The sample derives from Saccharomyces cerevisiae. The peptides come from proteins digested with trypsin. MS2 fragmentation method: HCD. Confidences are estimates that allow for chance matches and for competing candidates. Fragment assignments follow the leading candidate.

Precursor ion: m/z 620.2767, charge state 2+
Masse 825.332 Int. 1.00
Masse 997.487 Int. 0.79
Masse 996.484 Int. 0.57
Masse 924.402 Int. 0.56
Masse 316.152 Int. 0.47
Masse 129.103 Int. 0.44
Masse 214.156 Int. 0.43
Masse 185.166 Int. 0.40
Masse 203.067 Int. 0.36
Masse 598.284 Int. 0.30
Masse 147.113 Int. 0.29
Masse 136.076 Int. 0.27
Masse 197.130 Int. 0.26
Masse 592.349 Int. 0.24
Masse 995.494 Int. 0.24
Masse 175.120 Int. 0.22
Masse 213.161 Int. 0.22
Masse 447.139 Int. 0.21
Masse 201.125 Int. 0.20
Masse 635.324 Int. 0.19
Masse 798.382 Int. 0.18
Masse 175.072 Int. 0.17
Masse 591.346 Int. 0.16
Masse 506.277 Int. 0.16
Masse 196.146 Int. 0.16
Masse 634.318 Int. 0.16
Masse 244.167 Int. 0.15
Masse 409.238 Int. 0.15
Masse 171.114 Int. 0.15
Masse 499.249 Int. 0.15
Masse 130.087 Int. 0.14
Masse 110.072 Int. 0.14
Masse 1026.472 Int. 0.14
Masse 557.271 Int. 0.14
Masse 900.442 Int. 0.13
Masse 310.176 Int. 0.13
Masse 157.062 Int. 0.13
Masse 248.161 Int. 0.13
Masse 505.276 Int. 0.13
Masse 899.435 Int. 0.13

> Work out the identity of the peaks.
{"147.113": "y1 +K", "248.161": "y2 +T", "825.332": "y7", "924.402": "y8 +V", "203.067": "b2 +SD", "316.152": "b3 +L", "129.103": "y1-H2O", "130.087": "y1-NH3", "175.072": "a2", "447.139": "int. SDDE"}

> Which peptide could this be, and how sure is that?
SDLVSDDEMTK (confidence 0.99)

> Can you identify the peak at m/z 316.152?
The peak at m/z 316.152 belongs to b3, i.e. the first 3 residues (SDL), charge 1+.